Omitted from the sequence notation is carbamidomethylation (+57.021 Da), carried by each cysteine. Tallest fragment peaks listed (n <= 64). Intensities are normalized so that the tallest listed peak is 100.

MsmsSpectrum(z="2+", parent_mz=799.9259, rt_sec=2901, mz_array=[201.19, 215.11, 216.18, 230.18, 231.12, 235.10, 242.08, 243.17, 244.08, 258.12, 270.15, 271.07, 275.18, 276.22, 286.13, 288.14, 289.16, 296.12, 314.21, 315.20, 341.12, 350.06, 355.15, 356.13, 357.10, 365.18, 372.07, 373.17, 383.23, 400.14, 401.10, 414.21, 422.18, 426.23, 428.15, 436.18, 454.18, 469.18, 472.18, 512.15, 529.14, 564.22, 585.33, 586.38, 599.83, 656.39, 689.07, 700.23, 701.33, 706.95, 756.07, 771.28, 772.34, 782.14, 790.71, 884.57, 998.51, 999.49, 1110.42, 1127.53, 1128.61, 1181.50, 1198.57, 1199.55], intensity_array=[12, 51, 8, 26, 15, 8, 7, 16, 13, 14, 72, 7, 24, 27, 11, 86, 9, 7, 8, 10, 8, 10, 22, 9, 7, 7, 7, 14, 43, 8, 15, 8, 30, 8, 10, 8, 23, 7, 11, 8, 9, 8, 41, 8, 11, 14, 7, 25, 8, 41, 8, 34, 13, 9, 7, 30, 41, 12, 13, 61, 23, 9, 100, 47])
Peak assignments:
| m/z | ion |
|---|---|
| 275.18 | y2 +KK |
| 422.18 | y3 +F |
| 585.33 | y4 +Y |
| 700.23 | y5 +D |
| 771.28 | y6 +A |
| 884.57 | y7 +L |
| 998.51 | y8 +N |
| 1127.53 | y9 +E |
| 564.22 | y9(2+) |
| 1198.57 | y10 +A |
| 599.83 | y10(2+) |
| 656.39 | y11(2+) +L |
| 706.95 | y12(2+) +T |
| 288.14 | b3 +SVT |
| 401.10 | b4 +L |
| 472.18 | b5 +A |
| 258.12 | y2-17 |
| 270.15 | b3-18 |
| 383.23 | b4-18 |
| 454.18 | b5-18 |
| 373.17 | a4 |
| 586.38 | y4 13C |
| 701.33 | y5 13C |
| 772.34 | y6 13C |
| 999.49 | y8 13C |
| 1128.61 | y9 13C |
| 1199.55 | y10 13C |
Peptide matches: {"SVTLAENLADYFKK": "confident"}
Chemical formula: C73H115N17O23; Calculated mass: 1597.8352 Da; Cleavages seen: 11 of 13; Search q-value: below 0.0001; From protein: Nucleotide-binding protein YvcJ (yvcJ, O06973); Protein positions: 265-278; Organism: Bacillus subtilis; Observed mass: 1597.837 Da; Stretches of unproven order: S1-V2

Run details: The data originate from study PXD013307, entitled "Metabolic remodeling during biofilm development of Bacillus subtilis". The sample originates from Bacillus subtilis subsp. subtilis NCIB 3610 = ATCC 6051 = DSM 10. The proteins underwent trypsin digestion. The method of fragmentation was HCD. Fragments were measured at unit resolution, so match them within 0.5 m/z.